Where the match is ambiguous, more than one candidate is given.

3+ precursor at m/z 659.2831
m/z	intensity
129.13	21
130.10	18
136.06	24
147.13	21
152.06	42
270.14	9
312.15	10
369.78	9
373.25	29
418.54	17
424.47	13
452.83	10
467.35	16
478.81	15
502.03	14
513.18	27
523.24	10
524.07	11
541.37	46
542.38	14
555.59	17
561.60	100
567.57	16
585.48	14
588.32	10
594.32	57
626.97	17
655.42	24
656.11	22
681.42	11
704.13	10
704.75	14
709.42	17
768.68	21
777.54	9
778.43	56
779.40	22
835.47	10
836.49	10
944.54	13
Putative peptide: RLPSSPAS(ph)PS(ph)PKGT(ph)PEK
Assignment confidence: near certain, 99%
Modified residues: phosphorylation on S8, phosphorylation on S10 and phosphorylation on T14
Formula: C75H129N22O34P3
Monoisotopic mass: 1974.8254 Da
Share of listed intensity explained: 54%
Cleavages seen: 5 of 16
From protein: Band 4.1-like protein 1 (Epb41l1, Q9Z2H5)
Protein's organism: Mus musculus
Observed mass: 1974.827 Da
Identified fragments: {"147.13": "y1 +K", "373.25": "y3 +PE", "270.14": "b2 +RL", "541.37": "b5 +PSS", "709.42": "b7 +PA", "594.32": "y5-NH3", "585.48": "y10-H3PO4 2+", "523.24": "b5-H2O", "778.43": "b8-H3PO4", "681.42": "a7", "129.13": "a1 or y1-H2O", "502.03": "y9-H3PO4 2+ or y8 2+", "561.60": "b10-H2O 2+ or b15-H2O 3+", "626.97": "parent-H3PO4 3+", "542.38": "b5 iso1", "779.40": "b8-H3PO4 iso1"}

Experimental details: Source organism: Mus musculus. MS/MS acquired on Orbitrap Fusion Lumos. MS2 resolution: low (0.5 m/z tolerance).